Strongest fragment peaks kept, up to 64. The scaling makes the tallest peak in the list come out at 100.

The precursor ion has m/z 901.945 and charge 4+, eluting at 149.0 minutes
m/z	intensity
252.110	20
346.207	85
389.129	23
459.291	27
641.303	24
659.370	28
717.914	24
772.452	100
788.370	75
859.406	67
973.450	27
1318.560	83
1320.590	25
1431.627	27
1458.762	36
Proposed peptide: NHIEFFANTDEISDDAITLDTEELVLEAIAQK, very likely, 90%
PTMs: none | Cleavages seen: 11 of 31 | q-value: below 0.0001 | Protein: Diacylglycerol kinase (IGS65_001005, A0AAX1K3L6) | Order taken from the database: N1-H2, I3-F5, T9-E11, I12-L19, D20-V25, E27-A28, A30-K32
Fragment annotation: {"346.207": "y3", "459.291": "y4", "659.370": "y6", "772.452": "y7", "1458.762": "y13", "252.110": "b2", "641.303": "b5", "788.370": "b6", "859.406": "b7", "973.450": "b8", "1318.560": "b11", "389.129": "internal-SDDA"}

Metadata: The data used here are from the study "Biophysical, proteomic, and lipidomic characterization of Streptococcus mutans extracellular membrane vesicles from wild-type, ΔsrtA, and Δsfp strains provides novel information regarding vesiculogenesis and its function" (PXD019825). Organism(s): Streptococcus mutans serotype C. Sample conditions: material: cytoplasmic membrane; medium: Terleckyj defined medium; genotype: srtA deletion. Digested with trypsin. Instrument: Q Exactive HF.